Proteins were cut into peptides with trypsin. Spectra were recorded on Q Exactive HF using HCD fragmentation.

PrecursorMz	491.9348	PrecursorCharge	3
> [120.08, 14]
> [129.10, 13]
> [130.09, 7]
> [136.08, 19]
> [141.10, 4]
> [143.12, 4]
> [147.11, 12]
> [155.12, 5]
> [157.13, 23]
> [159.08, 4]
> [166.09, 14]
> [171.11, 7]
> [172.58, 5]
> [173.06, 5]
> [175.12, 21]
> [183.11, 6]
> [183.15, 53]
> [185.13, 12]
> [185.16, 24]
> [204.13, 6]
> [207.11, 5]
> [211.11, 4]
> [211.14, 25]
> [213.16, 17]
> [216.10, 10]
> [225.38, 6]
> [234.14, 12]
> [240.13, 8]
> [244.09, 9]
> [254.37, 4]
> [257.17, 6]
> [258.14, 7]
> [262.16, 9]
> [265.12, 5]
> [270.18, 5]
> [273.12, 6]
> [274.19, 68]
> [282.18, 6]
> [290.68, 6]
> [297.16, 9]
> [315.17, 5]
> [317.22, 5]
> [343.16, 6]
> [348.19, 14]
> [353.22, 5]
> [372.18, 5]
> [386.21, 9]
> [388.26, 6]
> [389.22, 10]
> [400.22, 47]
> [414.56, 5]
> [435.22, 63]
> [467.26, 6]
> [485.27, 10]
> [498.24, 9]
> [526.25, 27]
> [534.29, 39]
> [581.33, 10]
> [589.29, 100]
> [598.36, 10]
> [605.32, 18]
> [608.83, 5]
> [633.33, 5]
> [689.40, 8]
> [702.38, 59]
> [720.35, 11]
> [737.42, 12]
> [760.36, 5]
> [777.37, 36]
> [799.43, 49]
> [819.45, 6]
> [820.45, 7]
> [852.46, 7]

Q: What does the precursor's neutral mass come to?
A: Neutral mass: 1472.783 Da; formula: (m/z − 1.00728) × 3.

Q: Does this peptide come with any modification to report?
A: No.

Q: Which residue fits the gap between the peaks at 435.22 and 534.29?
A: That is a gap of 99.07, so it matches valine (V) (residue mass 99.07).

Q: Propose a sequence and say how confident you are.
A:
- IVINTGVGDAVSNSK (confidence 99%)

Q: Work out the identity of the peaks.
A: y1 at 147.11 | y2 at 234.14 | y3 at 348.19 | y4 at 435.22 | y5 at 534.29 | y6 at 605.32 | y7 at 720.35 | y8 at 777.37 | b2 at 213.16 | b6 at 598.36 | y1-H2O at 129.10 | y1-NH3 at 130.09 | y3-NH3²⁺ at 166.09 | b6-NH3 at 581.33 | b8-NH3 at 737.42 | a2 at 185.16 | TGV-H2O internal at 240.13 | GDA internal at 244.09 | TGV internal at 258.14 | NTG internal at 273.12 | TGVG internal at 315.17 | VGDA internal at 343.16 | INTG internal at 386.21

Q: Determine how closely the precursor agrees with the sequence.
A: The calculated m/z is 491.9351, so the error is -0.6 ppm.